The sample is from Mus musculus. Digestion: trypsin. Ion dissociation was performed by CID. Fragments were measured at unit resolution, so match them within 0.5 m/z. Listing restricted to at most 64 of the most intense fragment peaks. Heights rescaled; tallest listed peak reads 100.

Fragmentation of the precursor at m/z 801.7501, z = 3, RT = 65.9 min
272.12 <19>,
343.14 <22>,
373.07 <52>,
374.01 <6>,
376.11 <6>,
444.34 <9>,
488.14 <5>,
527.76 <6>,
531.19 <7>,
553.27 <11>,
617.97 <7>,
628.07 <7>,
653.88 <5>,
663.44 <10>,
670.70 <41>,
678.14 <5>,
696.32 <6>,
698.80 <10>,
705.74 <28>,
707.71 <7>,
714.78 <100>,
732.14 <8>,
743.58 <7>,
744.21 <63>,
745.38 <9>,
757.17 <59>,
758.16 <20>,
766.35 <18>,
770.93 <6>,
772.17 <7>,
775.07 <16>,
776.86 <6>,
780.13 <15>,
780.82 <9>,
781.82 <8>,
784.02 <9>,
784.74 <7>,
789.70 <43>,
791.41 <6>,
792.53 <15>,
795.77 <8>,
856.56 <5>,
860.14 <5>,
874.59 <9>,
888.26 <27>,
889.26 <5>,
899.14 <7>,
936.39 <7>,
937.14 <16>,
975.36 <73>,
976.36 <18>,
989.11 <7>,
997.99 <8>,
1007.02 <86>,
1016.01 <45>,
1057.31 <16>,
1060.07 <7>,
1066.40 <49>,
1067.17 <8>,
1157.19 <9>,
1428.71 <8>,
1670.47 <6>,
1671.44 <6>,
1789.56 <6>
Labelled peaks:
- y2 +PR, 272.12
- y3 +T, 373.07
- y4 +A, 444.34
- y5 +S, 531.19
- y7 +NS, 732.14
- y8 +Q, 860.14
- y14, 1428.71
- y14^2, 714.78
- b1 +(tmt)-I, 343.14
- b3 +PI, 553.27
- b6 +STF, 888.26
- b7 +S, 975.36
- b12^2, 707.71
- b13^2 +E, 772.17
- b16^2 +QNS, 937.14
- b18^2 +SA, 1016.01
- b19^2 +T, 1066.40
- y14-18^2, 705.74
- b11-18^2, 663.44
- b12-18^2, 698.80
- b18-18^2, 1007.02
- b19-18^2, 1057.31
- p-18^3, 795.77
- y3 iso1, 374.01
- b6 iso1, 889.26
- b7 iso1, 976.36
Likeliest peptide: (tmt)-IPISTFSPPSSAEQNSSATPR (99%)
Mods: a TMT 6/10/11-plex tag on the N-terminus; Calculated monoisotopic mass: 2402.2281 Da; Bond coverage: 11 of 20; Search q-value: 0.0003; Protein: Activating transcription factor 7-interacting protein 1 (Atf7ip, Q7TT18); Taxon: Mus musculus; Order not fixed by the main ion series: P2-I3, S4-F6, P8-A12, N15-S16, P20-R21